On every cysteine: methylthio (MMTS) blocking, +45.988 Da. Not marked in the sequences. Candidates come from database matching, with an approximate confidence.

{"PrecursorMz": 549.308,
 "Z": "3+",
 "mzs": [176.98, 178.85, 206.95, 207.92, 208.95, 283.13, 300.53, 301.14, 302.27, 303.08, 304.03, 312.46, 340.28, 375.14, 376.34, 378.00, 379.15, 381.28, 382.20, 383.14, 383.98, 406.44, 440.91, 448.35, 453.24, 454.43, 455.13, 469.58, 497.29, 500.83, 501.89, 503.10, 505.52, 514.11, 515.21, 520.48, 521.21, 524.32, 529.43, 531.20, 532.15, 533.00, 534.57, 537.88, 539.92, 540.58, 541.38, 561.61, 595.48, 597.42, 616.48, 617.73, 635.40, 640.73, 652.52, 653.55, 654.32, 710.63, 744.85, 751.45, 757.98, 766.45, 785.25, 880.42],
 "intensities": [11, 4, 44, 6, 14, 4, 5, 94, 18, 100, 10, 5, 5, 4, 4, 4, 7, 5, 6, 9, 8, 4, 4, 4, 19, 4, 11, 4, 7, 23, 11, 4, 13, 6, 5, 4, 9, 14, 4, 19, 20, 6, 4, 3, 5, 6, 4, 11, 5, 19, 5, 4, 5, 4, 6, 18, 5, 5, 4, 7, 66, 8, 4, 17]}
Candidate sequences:
1. LPLEAQVEIEAIAHI (99%)
Intensity explained: 22% | Backbone bonds with an ion: 4 of 14 | Protein: Uncharacterized protein (BEMITA_LOCUS1153, A0A9P0EWB0) | Protein positions: 114-128 | Precursor neutral mass: 1644.902 Da
Ion assignments:
m/z 757.98: b14²⁺
m/z 453.24: y4 or b4
m/z 597.42: y11²⁺ or b11²⁺
m/z 880.42: b8
m/z 524.32: y5 or b5
m/z 561.61: y10²⁺ or b10²⁺
m/z 766.45: y7
m/z 751.45: b7
m/z 340.28: y3
m/z 448.35: y8²⁺

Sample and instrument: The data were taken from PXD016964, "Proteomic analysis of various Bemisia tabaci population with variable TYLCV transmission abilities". Organism: Bemisia tabaci. Adults ground in liquid nitrogen, TCA-acetone precipitation, urea solubilisation, DTT reduction, MMTS blocking, trypsin digestion, SPE desalting; nanoLC C18 on LTQ Orbitrap Velos, top-10 DDA, triplicate injections with blanks. The sample: material: whole adult insects; medium: cotton seedlings. Protein digestion was performed with trypsin. Tandem mass spectra were obtained on LTQ Orbitrap Velos. Fragment m/z values are accurate only to about 0.5.